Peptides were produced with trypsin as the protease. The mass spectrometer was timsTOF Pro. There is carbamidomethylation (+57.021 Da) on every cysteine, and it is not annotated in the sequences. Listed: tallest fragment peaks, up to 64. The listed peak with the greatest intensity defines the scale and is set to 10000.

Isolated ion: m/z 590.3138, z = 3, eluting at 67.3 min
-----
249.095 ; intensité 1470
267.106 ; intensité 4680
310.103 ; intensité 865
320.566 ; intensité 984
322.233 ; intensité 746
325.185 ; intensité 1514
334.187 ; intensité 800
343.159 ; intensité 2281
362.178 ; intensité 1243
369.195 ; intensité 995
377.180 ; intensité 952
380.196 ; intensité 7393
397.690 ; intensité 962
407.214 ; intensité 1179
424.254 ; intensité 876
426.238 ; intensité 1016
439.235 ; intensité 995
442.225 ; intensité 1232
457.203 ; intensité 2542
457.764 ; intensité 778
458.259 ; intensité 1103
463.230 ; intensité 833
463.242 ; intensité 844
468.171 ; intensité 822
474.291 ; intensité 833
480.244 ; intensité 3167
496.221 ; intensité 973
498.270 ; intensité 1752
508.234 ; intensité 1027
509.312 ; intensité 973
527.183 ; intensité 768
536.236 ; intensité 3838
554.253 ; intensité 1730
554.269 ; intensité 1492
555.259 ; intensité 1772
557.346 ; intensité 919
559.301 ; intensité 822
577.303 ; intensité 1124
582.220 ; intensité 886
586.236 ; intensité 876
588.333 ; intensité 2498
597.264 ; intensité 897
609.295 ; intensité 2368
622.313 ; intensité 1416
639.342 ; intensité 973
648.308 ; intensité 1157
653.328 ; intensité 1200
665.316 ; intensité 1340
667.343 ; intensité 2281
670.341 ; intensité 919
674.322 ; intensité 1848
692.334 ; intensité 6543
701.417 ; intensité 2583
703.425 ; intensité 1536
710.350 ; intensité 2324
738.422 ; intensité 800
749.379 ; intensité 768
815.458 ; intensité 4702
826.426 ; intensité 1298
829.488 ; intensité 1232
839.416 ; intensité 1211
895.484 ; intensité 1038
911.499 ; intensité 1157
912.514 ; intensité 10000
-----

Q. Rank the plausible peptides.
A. EHITQTFPNINDLVK (confident, 99%)

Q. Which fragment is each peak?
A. 912.514 = y(8), 380.196 = b(3), 692.334 = b(6)-H2O, 815.458 = y(7), 267.106 = b(2), 701.417 = y(6), 457.203 = int NIND, 588.333 = y(5), 609.295 = b(5), 710.350 = b(6), 343.159 = int IND, 667.343 = int PNINDL, 554.253 = int PNIND, 325.185 = int PNI, 249.095 = b(2)-H2O, 362.178 = b(3)-H2O, 442.225 = int NDLV, 895.484 = y(8)-NH3, 377.180 = int QTF, 463.230 = b(4)-H2O, 474.291 = y(4)

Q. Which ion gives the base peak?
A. m/z 912.514 is assigned as y(8), that is, the last 8 residues (PNINDLVK), charge 1+.

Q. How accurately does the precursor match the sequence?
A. Compared with the calculated m/z (590.3125), the error amounts to +2.3 ppm.

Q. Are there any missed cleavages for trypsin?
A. The peptide contains none.

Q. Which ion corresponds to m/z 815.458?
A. The peak at m/z 815.458 is assigned to y(7), which represents the last 7 residues (NINDLVK), charge 1+.